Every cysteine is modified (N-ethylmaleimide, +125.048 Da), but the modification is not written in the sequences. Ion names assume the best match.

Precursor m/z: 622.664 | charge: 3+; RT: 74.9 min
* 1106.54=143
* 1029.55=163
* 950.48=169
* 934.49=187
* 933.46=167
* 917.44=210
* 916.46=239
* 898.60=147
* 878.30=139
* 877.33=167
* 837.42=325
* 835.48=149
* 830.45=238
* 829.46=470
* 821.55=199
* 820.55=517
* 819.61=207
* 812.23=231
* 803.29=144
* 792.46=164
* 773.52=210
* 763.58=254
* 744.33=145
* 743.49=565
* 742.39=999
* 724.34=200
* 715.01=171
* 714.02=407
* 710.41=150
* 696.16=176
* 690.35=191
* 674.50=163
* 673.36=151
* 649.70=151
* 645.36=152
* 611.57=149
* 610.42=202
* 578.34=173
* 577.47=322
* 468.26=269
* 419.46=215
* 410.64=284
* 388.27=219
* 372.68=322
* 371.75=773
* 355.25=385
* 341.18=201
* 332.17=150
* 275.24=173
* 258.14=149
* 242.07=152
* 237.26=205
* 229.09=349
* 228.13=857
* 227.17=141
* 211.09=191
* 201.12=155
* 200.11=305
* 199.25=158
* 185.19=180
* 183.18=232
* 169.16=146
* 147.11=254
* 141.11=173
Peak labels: y1 at 147.11, y2 at 275.24, y3 at 388.27, y5 at 645.36, y6 at 742.39, y6^2+ at 371.75, y7 at 829.46, y8 at 916.46, y9 at 1029.55, y12^2+ at 714.02, y13^2+ at 763.58, b2 at 228.13, b3 at 341.18, b6 at 690.35, b7 at 837.42, b7^2+ at 419.46, b8 at 950.48, y2-NH3 at 258.14, b2-NH3 at 211.09, b6-NH3 at 673.36, b10-H2O at 1106.54, a2 at 200.11, y6 13C at 743.49, y7 13C at 830.45
Best candidate: [Acetyl]-ANIVHLM[Oxidation]LSSPEQIQK
Probability correct: 75%
Measured neutral mass: 1864.970 Da

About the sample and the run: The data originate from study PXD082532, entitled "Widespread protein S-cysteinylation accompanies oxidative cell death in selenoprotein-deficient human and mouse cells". Organisms in this study: Homo sapiens and Mus musculus. Experimental condition: extract: in-gel tryptic digest. Peptides were generated by digestion with trypsin. Mass spectrometer: Orbitrap Fusion Lumos. Fragmentation method: HCD. Low-resolution MS/MS; allow 0.5 m/z on fragment masses.